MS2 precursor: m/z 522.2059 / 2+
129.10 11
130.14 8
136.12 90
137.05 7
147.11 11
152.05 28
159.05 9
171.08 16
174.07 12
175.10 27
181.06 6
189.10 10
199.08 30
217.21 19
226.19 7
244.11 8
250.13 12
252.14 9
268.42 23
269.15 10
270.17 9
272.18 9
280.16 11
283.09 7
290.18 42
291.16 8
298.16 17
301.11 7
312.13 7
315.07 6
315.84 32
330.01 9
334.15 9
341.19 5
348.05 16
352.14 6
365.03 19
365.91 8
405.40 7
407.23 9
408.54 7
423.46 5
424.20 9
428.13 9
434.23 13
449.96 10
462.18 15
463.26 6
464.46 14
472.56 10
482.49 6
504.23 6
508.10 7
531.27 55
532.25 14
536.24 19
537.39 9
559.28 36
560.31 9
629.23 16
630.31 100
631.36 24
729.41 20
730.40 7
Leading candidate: ESVVS[Phospho]GDDR
Confidence: 99%
Formula: C37H63N12O21P; Calculated mass: 1042.3968 Da; Species: Mus musculus
Annotation: 175.10 is y1; 290.18 is y2; 462.18 is y4; 629.23 is y5; 315.07 is y5^2; 217.21 is b2; 272.18 is y2-18; 531.27 is y5-98; 630.31 is y6-98; 315.84 is y6-98^2; 729.41 is y7-98; 199.08 is b2-18; 298.16 is b3-18; 189.10 is a2; 463.26 is y4 13C; 532.25 is y5-98 13C; 631.36 is y6-98 13C; 730.40 is y7-98 13C

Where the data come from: organism=Mus musculus. The mass spectrometer was Orbitrap Fusion Lumos. Fragment tolerance: 0.5 m/z.